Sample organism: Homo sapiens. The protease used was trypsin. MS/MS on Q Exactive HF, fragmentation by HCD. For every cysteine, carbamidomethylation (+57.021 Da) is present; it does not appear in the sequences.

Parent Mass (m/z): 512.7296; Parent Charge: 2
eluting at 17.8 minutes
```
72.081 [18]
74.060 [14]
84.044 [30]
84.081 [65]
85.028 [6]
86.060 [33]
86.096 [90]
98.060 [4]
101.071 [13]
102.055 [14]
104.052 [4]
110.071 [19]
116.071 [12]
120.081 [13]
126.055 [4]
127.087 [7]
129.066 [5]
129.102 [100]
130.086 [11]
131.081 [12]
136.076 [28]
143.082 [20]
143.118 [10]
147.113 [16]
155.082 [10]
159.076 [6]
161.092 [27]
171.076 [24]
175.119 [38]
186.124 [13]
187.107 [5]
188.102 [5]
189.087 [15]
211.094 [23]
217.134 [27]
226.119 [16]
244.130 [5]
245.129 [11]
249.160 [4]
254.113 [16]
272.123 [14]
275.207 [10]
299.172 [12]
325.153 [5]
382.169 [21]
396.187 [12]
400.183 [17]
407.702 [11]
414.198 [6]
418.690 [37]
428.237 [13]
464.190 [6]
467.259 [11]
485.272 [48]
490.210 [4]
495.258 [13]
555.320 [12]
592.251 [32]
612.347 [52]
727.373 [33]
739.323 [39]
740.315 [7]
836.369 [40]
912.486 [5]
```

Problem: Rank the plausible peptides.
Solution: TSPFQCER
Conf.: 0.99

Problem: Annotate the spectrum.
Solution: 175.119 (y1+ +R), 464.190 (y3+ +CE), 592.251 (y4+ +Q), 739.323 (y5+ +F), 836.369 (y6+ +P), 418.690 (y6++), 189.087 (b2+ +TS), 171.076 (b2-H2O+), 74.060 (a1+), 161.092 (a2+), 84.044 (immonium E-H2O), 101.071 (immonium Q), 102.055 (immonium E), 120.081 (immonium F)

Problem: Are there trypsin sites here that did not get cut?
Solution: None were missed.

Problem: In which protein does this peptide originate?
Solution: Fibulin-7 (FBLN7, Q53RD9), residues 313 to 320.

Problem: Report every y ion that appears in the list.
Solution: y1, y3, y4, y5 and y6.